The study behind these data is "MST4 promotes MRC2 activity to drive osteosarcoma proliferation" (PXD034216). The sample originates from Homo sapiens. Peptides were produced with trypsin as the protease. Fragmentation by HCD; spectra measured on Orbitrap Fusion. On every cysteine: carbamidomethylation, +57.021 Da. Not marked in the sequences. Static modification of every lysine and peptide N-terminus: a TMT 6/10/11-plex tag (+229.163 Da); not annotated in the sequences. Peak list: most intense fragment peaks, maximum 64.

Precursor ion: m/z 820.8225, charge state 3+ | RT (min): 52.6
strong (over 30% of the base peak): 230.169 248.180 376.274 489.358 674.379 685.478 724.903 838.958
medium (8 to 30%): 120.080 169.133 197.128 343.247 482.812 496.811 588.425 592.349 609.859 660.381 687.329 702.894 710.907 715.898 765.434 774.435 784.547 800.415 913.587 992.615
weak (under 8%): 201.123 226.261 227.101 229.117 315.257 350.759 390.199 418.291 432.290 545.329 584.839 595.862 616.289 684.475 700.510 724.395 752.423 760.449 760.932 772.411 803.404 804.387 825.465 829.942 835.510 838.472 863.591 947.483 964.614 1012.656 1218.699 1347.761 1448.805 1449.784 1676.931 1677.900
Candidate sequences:
1) LKYEPEETVEVPVLK - high, 99%
Precursor error: -1.6 ppm | Matched intensity: 70% | Source protein: Protein Spindly (SPDL1, Q96EA4) | Position in protein: 436-450 | Species: Homo sapiens | Precursor neutral mass: 2459.446 Da | Order not shown by the fragments: L1-K2, P5-E6
Fragment annotation: 376.274 [y1], 489.358 [y2], 588.425 [y3], 685.478 [y4], 343.247 [y4²⁺], 784.547 [y5], 913.587 [y6], 1012.656 [y7], 700.510 [b2], 350.759 [b2²⁺], 432.290 [b3²⁺], 992.615 [b4], 496.811 [b4²⁺], 1218.699 [b6], 609.859 [b6²⁺], 1347.761 [b7], 674.379 [b7²⁺], 1448.805 [b8], 724.903 [b8²⁺], 774.435 [b9²⁺], 838.958 [b10²⁺], 715.898 [b8-H2O²⁺], 765.434 [b9-H2O²⁺], 315.257 [a1], 964.614 [a4], 169.133 [internal VP-CO], 197.128 [internal VP], 201.123 [internal TV], 227.101 [internal EP], 229.117 [internal VE], 230.169 [cleaved tag]